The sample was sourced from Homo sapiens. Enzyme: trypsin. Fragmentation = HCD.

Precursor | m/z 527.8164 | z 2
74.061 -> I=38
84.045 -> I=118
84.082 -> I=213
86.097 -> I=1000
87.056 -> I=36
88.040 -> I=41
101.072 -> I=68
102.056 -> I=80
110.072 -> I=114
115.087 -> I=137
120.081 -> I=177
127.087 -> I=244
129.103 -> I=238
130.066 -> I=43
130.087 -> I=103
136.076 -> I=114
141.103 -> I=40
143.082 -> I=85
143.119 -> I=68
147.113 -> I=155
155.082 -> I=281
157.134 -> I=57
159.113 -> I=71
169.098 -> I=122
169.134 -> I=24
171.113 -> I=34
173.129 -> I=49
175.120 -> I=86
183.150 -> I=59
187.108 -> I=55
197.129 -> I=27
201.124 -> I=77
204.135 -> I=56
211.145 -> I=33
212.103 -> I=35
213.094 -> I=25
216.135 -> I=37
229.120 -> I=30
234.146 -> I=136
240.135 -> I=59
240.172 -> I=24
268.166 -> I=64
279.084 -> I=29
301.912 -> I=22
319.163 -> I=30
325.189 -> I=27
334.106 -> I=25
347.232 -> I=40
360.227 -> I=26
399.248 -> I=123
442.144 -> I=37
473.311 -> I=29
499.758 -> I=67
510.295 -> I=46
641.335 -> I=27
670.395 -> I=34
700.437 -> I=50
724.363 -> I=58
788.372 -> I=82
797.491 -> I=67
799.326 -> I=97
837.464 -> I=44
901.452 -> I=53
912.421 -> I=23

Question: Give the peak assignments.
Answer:
m/z 147.11: y1
m/z 360.23: y3
m/z 473.31: y4
m/z 700.44: y6
m/z 797.49: y7
m/z 399.25: y7(2+)
m/z 187.11: b2
m/z 129.10: y1-H2O
m/z 130.09: y1-NH3
m/z 169.10: b2-H2O
m/z 240.14: b3-H2O
m/z 159.11: a2
m/z 325.19: internal PNL
m/z 84.08: imm K-NH3
m/z 86.10: imm L/I
m/z 87.06: imm N

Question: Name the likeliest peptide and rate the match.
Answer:
  VSAPNLLNVK | 99%
Likely also present: GPLM[Oxidation]MYISK/2 at m/z 528.27, with b2 155.08, y2 234.15, b3 268.17, y3 347.23, y4 510.30, y5 641.34, y6 788.37, y7 901.45